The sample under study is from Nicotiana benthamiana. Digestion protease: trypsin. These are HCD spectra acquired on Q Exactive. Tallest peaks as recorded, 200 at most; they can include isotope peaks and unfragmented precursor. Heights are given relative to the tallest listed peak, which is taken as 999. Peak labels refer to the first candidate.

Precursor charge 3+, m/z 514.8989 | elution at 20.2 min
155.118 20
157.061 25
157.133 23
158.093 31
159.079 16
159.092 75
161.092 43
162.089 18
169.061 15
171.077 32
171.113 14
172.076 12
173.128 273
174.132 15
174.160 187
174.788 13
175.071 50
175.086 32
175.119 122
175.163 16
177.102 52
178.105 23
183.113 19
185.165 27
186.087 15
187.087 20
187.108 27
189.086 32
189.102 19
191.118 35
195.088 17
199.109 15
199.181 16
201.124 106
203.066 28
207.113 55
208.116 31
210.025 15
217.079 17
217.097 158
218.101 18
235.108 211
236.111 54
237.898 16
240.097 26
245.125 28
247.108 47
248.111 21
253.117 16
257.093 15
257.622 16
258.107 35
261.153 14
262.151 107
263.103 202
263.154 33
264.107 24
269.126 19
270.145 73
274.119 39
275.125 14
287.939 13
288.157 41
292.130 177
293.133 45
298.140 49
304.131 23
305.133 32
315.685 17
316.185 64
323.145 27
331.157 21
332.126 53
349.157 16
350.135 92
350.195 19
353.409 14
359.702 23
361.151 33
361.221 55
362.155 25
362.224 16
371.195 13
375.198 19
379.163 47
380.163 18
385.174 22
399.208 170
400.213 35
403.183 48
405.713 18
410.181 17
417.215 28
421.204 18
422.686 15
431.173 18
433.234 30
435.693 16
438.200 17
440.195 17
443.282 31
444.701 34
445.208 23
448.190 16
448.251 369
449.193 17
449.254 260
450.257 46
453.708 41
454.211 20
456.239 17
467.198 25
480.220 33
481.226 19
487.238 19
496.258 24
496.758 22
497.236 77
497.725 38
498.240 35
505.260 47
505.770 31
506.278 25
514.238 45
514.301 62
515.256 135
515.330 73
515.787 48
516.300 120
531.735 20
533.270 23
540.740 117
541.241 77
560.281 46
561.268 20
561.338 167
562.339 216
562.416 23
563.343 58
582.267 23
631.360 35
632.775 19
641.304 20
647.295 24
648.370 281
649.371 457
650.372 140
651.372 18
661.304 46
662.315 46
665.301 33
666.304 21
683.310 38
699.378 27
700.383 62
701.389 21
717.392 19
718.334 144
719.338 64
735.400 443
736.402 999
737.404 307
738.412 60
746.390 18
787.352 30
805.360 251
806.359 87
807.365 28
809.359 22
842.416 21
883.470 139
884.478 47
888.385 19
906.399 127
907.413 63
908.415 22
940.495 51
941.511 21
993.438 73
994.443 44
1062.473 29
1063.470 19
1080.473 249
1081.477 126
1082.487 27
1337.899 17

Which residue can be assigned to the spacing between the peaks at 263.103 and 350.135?
The distance between the peaks is 87.032, which fits the residue mass of serine (S), 87.032.

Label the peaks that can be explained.
y7 = 805.360, y10 = 1080.473, a2 = 235.108, b2 = 263.103, internal SGF = 292.130, y3 = 399.208, y6 = 718.334, y8 = 906.399, y10 13C = 1081.477, y1 = 175.119, y10^2 = 540.740, y2 = 262.151, b3 = 350.135, y7 13C = 806.359, y10^2 13C = 541.241, internal SIS-H2O = 270.145, y9 = 993.438, y6 13C = 719.338, a2 13C = 236.111, b3-H2O = 332.126, y7^2 = 403.183, y5 = 661.304, internal SGF 13C = 293.133, y9 13C = 994.443, y8^2 = 453.708, internal SIS = 288.157, internal SGF-H2O = 274.119, y3 13C = 400.213, y8-H2O^2 = 444.701, y2 13C = 263.154, y1-NH3 = 158.093, y7-H2O = 787.352, y2-NH3 = 245.125, y7 13C2 = 807.365, y10 13C2 = 1082.487, b2 13C = 264.107, y5^2 = 331.157, y8^2 13C = 454.211, y10-H2O^2 = 531.735, y4^2 = 257.622, internal SGF-H2O 13C = 275.125

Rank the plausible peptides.
FDSISSTSGFDHSR, 99%